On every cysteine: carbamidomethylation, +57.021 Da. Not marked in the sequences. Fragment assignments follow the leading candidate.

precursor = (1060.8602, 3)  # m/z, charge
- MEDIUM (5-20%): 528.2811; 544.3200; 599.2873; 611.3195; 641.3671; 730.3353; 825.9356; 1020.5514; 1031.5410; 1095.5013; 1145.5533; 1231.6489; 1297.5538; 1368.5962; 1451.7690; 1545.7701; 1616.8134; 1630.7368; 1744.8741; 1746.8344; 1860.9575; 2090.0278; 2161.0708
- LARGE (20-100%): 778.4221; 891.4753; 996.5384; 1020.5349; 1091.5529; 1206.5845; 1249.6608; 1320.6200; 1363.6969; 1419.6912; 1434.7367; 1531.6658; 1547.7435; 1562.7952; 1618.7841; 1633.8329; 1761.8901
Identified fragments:
544.32,y6
891.48,y9 +PSY
1091.55,y11 +AE
1206.58,y12 +D
1320.62,y13 +N
1419.69,y14 +V
1547.74,y15 +Q
1618.78,y16 +A
1746.83,y17 +Q
528.28,b4
641.37,b5 +L
778.42,b6 +H
1020.55,b8 +LE
1249.66,b10 +TQ
1363.70,b11 +N
1434.74,b12 +A
1562.80,b13 +Q
1633.83,b14 +A
1761.89,b15 +Q
1860.96,b16 +V
2090.03,b18 +ND
2161.07,b19 +A
1145.55,b20²⁺ +E
1231.65,b10-H2O
1545.77,b13-NH3
1616.81,b14-NH3
1744.87,b15-NH3
Peptide: RIEELHLETQNAQAQVNDAEPSYAGLGAR
Conf.: 99%
Modified residues: none
Theoretical neutral mass: 3179.5596 Da
Error: -0.3 ppm
Intensity explained: 79%
Bonds covered: 16 of 28
Species: Streptomyces rimosus
Precursor neutral mass: 3179.559 Da
Stretches of unproven order: R1-E4, L7-E8, T9-Q10, P21-Y23, A24-R29

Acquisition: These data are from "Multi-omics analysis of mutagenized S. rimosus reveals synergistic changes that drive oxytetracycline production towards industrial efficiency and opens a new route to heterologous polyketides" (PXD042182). The sample originates from Streptomyces rimosus subsp. rimosus. Recorded for this sample: material: cells. Proteins were digested with trypsin. Which instrument? Q Exactive HF. Fragments with a clear isotope pattern were recalculated as singly charged ions.